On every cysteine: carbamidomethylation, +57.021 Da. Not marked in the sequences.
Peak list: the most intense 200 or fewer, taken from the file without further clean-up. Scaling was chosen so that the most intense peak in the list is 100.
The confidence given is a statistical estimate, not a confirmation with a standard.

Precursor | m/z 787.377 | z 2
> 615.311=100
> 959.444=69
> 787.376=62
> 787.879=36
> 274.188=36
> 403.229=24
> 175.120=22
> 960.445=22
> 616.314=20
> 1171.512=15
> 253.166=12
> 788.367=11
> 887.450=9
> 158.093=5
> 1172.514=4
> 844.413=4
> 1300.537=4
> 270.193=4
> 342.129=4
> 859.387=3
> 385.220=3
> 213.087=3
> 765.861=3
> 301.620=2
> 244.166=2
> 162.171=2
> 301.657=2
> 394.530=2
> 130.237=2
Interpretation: LRDTTQEDPDEVR, 99%
Formula: C63H104N20O27; Calculated mass: 1572.7380 Da; Intensity explained: 92%; Backbone bonds with an ion: 8 of 12; Protein match: Succinate--CoA ligase [ADP-forming] subunit beta, mitochondrial (tca-9, Q9P567); Location: 275-287; Taxon: Neurospora crassa; Observed mass: 1572.739 Da; Residues whose order the peaks leave open: L1-R2, T4-Q6, P9-D10
Ions assigned: 615.311 y5 | 959.444 b8 | 787.376 prec(2+) | 787.879 prec(2+) M+1 | 274.188 y2 | 403.229 y3 | 175.120 y1 | 960.445 b8 M+1 | 616.314 y5 M+1 | 1171.512 b10 | 253.166 b2-NH3 | 158.093 y1-NH3 | 1172.514 b10 M+1 | 844.413 b7 | 270.193 b2 | 342.129 int. EDP | 859.387 y7 | 385.220 b3 | 213.087 int. DP

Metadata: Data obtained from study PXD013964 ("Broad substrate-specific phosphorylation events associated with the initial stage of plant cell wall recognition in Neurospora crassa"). The analysed material came from Neurospora crassa. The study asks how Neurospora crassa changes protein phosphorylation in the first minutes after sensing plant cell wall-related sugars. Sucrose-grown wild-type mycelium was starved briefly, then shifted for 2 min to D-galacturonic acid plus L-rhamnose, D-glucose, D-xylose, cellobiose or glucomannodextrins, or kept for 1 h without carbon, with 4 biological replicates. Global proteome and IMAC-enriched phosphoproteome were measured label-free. Digestion of the proteins employed trypsin. The data come from Q Exactive.